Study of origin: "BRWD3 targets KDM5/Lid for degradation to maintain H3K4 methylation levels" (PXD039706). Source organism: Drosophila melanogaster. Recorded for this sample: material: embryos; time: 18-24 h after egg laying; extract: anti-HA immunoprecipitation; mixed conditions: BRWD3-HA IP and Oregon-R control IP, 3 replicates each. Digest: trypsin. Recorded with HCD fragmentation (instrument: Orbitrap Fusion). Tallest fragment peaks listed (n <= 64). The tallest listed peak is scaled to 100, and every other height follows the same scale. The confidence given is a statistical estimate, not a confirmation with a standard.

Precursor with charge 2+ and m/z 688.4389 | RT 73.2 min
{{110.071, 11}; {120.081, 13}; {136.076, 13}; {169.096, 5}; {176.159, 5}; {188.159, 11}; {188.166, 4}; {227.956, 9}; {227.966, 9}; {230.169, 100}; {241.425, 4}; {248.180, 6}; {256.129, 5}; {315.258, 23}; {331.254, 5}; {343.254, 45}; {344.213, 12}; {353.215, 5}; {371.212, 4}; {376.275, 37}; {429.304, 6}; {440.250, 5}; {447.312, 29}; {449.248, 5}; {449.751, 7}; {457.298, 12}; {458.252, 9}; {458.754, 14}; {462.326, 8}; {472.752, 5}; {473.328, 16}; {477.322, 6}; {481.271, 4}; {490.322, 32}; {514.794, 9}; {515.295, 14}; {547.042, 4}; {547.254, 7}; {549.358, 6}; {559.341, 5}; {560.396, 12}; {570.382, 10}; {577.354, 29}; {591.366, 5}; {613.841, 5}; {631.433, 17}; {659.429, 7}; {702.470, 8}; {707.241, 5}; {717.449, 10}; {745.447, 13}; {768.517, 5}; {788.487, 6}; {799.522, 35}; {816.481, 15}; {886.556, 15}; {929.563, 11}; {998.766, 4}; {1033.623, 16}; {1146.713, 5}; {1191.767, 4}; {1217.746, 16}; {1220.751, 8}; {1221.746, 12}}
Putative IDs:
- [TMT6plex]-LFSPAAIAK[TMT6plex]	0.99
Modifications: a TMT 6/10/11-plex tag on the N-terminus and a TMT 6/10/11-plex tag on K9
Calculated monoisotopic mass: 1374.8641 Da
Explained intensity: 63%
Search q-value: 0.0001
From protein: Methionine--tRNA ligase, cytoplasmic (MetRS, A1ZBE9)
Location: 55-63
Order not shown by the fragments: none
Ions assigned: 230.169: tag ion, 343.254: b1, 376.275: y1, 799.522: y6, 490.322: b2, 577.354: b3, 447.312: y2, 315.258: a1, 631.433: y4, 1033.623: y8, 886.556: y7, 816.481: b6, 120.081: F immonium, 745.447: b5, 560.396: y3, 929.563: b7, 717.449: a5, 702.470: y5, 462.326: a2, 549.358: a3, 788.487: a6, 429.304: y2-H2O, 256.129: int SPA, 169.096: int PA, 353.215: int PAAI, 559.341: b3-H2O